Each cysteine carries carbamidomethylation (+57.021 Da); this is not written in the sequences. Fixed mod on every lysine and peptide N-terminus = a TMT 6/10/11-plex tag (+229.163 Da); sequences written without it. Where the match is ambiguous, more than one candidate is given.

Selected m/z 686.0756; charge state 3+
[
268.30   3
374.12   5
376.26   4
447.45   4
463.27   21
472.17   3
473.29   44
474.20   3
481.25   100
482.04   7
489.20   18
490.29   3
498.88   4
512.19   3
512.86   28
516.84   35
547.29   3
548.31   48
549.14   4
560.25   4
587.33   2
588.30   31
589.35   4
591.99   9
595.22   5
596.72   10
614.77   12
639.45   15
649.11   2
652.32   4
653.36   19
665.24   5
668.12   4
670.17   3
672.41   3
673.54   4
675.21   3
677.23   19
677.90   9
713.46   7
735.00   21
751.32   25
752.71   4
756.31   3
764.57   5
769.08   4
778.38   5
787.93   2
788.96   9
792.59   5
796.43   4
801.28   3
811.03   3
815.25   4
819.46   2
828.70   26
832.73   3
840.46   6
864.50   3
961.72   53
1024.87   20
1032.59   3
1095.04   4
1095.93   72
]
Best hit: GVTLLDPVAPLYDPK
Confidence: almost certain
Modifications: only the fixed ones
Formula: C91[13C]8H160N18[15N]2O26
Explained intensity: 74%
From protein: N-acetyl-D-glucosamine kinase (PAPYR_4135, A0ABQ8UMP5)
Protein positions: 874-888
Protein's organism: Paratrimastix pyriformis
Neutral mass: 2055.205 Da
Order not shown by the fragments: G1-L5, P14-K15
Fragment assignments:
463.27: b7^2
473.29: y2
474.20: y2 13C
481.25: y6^2
512.86: b8^2
516.84: y7^2
548.31: b9^2
588.30: y3
589.35: y3 13C
596.72: b10^2
614.77: y9^2
653.36: b11^2
672.41: y10^2
713.46: b5
735.00: b12^2
751.32: y4
792.59: b13^2
828.70: b6
864.50: y5
961.72: y6
1024.87: b8
1032.59: y7
1095.93: b9

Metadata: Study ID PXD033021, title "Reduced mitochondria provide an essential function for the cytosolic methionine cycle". The biological source of the sample is Paratrimastix pyriformis. Conditions of this sample: material: cells; tmt channels: differential centrifugation subcellular fractions (LOPIT). Proteolysis was carried out with trypsin. The instrument in this experiment was Orbitrap Fusion; ions were fragmented by CID. Fragment m/z values are accurate only to about 0.5.